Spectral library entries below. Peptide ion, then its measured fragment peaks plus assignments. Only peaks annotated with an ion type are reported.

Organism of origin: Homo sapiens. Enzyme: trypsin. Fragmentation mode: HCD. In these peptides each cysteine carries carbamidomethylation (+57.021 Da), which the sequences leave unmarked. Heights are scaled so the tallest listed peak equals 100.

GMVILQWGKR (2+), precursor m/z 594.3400
161.074	21	a2
175.119	31	y1
185.165	11	int VI-CO
189.069	52	b2
213.159	7	int VI
288.137	70	b3
360.234	16	y3
373.227	10	a4
394.231	11	y6²⁺
401.220	27	b4
450.773	27	y7²⁺
500.309	22	y8²⁺
546.314	36	y4
657.351	7	y5-NH3
674.372	67	y5
787.455	100	y6
900.540	81	y7
999.612	23	y8
Certainty: confident

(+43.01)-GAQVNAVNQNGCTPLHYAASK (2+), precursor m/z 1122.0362
172.072	36	b2
200.103	19	int AQ
234.145	26	y2
300.131	86	b3
305.183	22	y3
376.218	37	y4
399.199	55	b4
513.243	19	b5
539.282	27	y5
567.251	9	b6-NH3
584.280	100	b6
676.344	25	y6
683.354	9	b7
886.473	44	y8
987.525	20	y9
1113.520	10	precursor-NH3²⁺
1204.590	20	y11
1318.622	10	y12
1543.698	10	y14-NH3
1560.728	41	y14
1561.720	47	y14 iso1
1844.861	19	y17
Certainty: confident